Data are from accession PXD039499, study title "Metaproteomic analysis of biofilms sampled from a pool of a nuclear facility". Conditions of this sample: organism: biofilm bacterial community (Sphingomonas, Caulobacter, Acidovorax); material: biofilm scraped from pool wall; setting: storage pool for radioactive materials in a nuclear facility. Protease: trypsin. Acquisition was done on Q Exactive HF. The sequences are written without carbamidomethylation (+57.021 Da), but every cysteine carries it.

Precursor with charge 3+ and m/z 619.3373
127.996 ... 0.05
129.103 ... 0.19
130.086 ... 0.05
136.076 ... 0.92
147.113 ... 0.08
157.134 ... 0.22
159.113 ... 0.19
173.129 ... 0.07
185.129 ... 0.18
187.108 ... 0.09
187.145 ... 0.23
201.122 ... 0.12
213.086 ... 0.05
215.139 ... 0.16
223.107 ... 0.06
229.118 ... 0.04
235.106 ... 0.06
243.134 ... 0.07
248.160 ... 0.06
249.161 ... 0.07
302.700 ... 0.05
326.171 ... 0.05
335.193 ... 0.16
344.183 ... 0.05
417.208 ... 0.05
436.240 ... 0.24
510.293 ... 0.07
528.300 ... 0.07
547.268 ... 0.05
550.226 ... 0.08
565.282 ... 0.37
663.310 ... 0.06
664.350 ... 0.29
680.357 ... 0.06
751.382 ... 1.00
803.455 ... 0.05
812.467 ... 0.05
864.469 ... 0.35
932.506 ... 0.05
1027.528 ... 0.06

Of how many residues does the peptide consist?
17 residues.

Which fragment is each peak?
147.113 → y1 +K
248.160 → y2 +T
335.193 → y3 +S
436.240 → y4 +T
565.282 → y5 +E
664.350 → y6 +V
751.382 → y7 +S
864.469 → y8 +L
1027.528 → y9 +Y
185.129 → b2 +LA
528.300 → b5 +LET
129.103 → y1-H2O
130.086 → y1-NH3
547.268 → y5-H2O
510.293 → b5-H2O
157.134 → a2
159.113 → int. SV-CO
173.129 → int. LS-CO
187.108 → int. SV
187.145 → int. TL-CO
201.122 → int. LS
215.139 → int. TL
229.118 → int. VE
243.134 → int. LE
326.171 → int. LET-H2O
344.183 → int. LET
136.076 → imm(Y)

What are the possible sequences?
LALETLTSYLSVETSTK (almost certain)

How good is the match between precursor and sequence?
The expected m/z is 619.3348, making the error +4.0 ppm.